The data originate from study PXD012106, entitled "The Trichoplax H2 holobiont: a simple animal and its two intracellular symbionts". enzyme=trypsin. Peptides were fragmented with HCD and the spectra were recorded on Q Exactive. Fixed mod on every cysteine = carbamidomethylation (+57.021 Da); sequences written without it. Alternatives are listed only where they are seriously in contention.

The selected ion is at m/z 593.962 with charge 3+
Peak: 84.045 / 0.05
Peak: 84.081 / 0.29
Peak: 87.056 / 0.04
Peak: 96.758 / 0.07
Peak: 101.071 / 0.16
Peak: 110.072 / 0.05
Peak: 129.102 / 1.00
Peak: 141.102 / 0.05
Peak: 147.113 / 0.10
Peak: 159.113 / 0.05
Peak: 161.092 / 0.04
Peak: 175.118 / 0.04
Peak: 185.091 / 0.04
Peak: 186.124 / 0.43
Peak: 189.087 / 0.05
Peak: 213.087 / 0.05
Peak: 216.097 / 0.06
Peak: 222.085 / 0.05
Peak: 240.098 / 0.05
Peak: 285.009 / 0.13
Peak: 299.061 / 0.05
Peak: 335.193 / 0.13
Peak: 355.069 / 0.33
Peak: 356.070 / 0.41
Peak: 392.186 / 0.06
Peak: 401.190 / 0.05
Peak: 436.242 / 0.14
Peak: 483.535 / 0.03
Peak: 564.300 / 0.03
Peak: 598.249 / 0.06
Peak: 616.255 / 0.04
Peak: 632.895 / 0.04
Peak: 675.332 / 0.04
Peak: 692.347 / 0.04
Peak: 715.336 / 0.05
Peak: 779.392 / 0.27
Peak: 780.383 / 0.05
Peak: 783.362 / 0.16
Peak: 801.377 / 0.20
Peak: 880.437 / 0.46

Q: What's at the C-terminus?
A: Residue: lysine (K).

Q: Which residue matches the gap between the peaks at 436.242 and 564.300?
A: The gap equals 128.058 and corresponds to glutamine (Q), which has a residue mass of 128.059.

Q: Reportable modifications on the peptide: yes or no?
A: Nope.

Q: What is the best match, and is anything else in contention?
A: GKPDTTNSVTSQQTSTK (0.99)

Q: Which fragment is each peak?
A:
* 84.045 = imm Q-17
* 84.081 = imm K-17
* 87.056 = imm N
* 101.071 = imm Q
* 129.102 = y1-18
* 147.113 = y1
* 186.124 = b2
* 335.193 = y3
* 392.186 = b8-18^2+
* 401.190 = b8^2+
* 436.242 = y4
* 564.300 = y5
* 616.255 = int. PDTTNS
* 675.332 = y6-17
* 692.347 = y6
* 779.392 = y7
* 783.362 = b8-18
* 801.377 = b8
* 880.437 = y8